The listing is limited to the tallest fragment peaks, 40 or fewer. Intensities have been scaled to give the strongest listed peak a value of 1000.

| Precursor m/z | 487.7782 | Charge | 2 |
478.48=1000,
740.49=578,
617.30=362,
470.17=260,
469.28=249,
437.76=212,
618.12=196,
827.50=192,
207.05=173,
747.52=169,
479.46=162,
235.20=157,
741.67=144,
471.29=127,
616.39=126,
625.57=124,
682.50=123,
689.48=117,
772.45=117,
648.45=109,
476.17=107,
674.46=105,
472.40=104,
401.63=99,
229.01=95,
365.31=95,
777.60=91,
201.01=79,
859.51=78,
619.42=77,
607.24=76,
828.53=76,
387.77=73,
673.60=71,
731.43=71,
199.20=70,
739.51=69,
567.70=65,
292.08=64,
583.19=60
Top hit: FSDFLLTK(+4) - 99%
Mods: a SILAC label on K8 | Elemental formula: C47H67[2H]4N9O13 | Calculated monoisotopic mass: 973.5422 Da | Intensity explained: 47% | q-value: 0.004 | Protein: 3'-5' RNA helicase YTHDC2 (YTHDC2, Q9H6S0) | Residues: 324-331 | Order not shown by the fragments: L6-K8
Peak assignments:
365.31: y3+
478.48: y4+
625.57: y5+
740.49: y6+
827.50: y7+
235.20: b2+
207.05: a2+
469.28: a4+
479.46: y4+ isotope
741.67: y6+ isotope
828.53: y7+ isotope

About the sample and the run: Source species: Homo sapiens. Recorded for this sample: strain: Flp-In T-REx 293; material: cells; time: 3 h induction. The peptides result from digestion with trypsin. Instrument: LTQ Orbitrap Elite. Fragment tolerance: 0.5 m/z.